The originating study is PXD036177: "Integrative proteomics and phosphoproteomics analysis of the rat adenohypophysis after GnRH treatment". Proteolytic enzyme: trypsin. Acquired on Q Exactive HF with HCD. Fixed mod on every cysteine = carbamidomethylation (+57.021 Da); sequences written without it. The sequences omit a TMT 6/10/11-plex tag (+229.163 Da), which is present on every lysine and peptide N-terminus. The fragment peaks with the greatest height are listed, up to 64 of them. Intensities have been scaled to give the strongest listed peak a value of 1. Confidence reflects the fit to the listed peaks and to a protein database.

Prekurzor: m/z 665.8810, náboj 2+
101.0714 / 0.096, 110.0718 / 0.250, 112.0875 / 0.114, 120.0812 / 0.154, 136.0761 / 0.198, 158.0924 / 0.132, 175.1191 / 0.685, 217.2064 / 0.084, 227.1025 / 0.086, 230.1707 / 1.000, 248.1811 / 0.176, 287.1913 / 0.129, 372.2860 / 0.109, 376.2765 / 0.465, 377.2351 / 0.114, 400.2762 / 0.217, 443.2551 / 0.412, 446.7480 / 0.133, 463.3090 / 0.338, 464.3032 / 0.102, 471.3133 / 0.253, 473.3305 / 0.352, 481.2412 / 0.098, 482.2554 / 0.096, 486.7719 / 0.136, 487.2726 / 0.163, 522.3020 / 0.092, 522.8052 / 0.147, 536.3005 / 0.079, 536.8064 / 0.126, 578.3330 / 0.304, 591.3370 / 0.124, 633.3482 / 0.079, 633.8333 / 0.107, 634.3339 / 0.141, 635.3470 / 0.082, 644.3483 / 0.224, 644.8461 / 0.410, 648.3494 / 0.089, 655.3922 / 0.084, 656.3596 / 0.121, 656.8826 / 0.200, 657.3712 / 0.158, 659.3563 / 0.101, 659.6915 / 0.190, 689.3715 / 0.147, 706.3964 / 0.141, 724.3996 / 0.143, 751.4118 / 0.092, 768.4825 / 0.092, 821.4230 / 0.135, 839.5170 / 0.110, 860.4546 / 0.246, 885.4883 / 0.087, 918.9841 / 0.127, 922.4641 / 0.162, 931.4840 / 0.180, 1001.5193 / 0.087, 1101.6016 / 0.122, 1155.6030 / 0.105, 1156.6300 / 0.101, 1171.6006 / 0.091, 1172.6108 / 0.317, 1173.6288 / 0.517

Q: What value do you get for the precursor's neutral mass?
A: Mass (neutral) 1329.747 Da, computed as (m/z − 1.00728) × 2.

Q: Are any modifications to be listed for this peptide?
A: The answer is no.

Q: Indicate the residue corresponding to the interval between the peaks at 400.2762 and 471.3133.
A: The residue mass of alanine (A) is 71.0371, which matches the gap of 71.0371.

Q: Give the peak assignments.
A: 112.0875 (immonium R-NH3), 158.0924 (y1-NH3), 175.1191 (y1), 230.1707 (intact tag), 287.1913 (b1), 400.2762 (b2), 471.3133 (b3), 655.3922 (b5), 657.3712 (precursor-NH3++), 768.4825 (b6), 839.5170 (b7), 860.4546 (y8), 931.4840 (y9)

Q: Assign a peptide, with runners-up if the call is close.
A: GIAPSLATSER
Confidence: near certain
Another precursor seems to contribute: RDGVLDSVTDQDSK [z=3] - 376.2765 (y1), 463.3090 (y2), 578.3330 (y3), 706.3964 (y4), 821.4230 (y5), 922.4641 (y6)